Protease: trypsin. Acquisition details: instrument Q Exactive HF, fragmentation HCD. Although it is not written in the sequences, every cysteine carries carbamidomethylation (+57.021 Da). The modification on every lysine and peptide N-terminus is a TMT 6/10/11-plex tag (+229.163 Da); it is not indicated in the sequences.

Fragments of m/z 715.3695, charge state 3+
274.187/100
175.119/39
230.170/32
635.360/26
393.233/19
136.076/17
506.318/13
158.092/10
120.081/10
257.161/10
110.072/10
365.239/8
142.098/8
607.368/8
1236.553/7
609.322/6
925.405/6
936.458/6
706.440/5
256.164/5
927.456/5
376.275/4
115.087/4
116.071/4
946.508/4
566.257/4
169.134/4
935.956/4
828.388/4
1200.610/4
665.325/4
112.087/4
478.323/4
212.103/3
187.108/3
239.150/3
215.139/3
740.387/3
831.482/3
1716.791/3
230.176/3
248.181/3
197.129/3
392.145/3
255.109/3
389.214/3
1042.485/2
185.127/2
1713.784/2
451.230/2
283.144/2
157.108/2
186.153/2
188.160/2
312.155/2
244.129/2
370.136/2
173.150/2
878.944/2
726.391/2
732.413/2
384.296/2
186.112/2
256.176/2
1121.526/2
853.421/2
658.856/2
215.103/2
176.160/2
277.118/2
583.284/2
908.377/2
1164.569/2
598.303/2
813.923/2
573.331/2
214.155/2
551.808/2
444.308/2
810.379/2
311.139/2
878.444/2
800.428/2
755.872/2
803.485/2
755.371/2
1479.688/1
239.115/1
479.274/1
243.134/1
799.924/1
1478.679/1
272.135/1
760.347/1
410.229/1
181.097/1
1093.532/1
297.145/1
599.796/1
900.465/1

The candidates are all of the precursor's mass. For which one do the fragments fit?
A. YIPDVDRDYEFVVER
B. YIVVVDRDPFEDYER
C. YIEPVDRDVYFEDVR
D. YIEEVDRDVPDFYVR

Candidate C.

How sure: high, 99%
Peaks accounted for:
y1 175.119
y2 274.187
y3 389.214
y5 665.325
y6 828.388
y7 927.456
y8 1042.485
y9(2+) 599.796
y12(2+) 755.371
b1 393.233
b2 506.318
b3 635.360
b4 732.413
b5 831.482
b6 946.508
b7(2+) 551.808
b8(2+) 609.322
b9(2+) 658.856
b10(2+) 740.387
b11(2+) 813.923
b12(2+) 878.444
b13(2+) 935.956
y1-H2O 157.108
y1-NH3 158.092
y2-H2O 256.176
y2-NH3 257.161
y6-H2O 810.379
b8-NH3 1200.610
a1 365.239
a2 478.323
a3 607.368
a5 803.485
PV-CO internal 169.134
VD-CO internal 187.108
PV internal 197.129
VD internal 215.103
IE-CO internal 215.139
IE internal 243.134
DR internal 272.135
FE internal 277.118
YF-CO internal 283.144
YF internal 311.139
PVD internal 312.155
FED internal 392.145
PVDRD internal 583.284
imm. R-NH3 112.087
imm. F 120.081
imm. Y 136.076
cleaved tag 230.170
y12(2+) 13C 755.872
b12(2+) 13C 878.944
b13(2+) 13C 936.458